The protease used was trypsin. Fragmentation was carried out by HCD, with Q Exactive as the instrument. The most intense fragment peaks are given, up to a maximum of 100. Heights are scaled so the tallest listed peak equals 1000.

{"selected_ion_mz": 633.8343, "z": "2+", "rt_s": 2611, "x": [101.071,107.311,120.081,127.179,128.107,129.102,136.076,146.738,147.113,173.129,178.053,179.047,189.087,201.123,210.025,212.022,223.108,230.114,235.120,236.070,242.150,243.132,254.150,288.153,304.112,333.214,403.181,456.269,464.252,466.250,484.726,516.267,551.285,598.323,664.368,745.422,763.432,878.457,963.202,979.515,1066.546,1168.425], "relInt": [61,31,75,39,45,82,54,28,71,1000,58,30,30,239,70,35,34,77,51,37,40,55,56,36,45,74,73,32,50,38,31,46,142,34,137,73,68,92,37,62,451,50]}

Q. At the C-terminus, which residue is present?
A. Lysine, i.e. K.

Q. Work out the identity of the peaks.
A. y1-H2O (129.10), y1 (147.11), a2 (173.13), int ST (189.09), b2 (201.12), b3 (288.15), int STD (304.11), y3 (333.21), int VSTD (403.18), y4 (464.25), y5 (551.29), y6 (664.37), y7-H2O (745.42), y7 (763.43), y8 (878.46), y9 (979.52), y10 (1066.55)

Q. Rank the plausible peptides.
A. TVSTDVISMSVK
How sure: secure, 99%

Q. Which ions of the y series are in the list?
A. y1, y3, y4, y5, y6, y7, y8, y9 and y10.

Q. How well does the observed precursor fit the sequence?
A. With a calculated m/z of 633.8341, the error comes to +0.3 ppm.

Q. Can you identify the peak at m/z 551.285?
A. The peak at m/z 551.285 belongs to y5, i.e. the last 5 residues (SMSVK), charge 1+.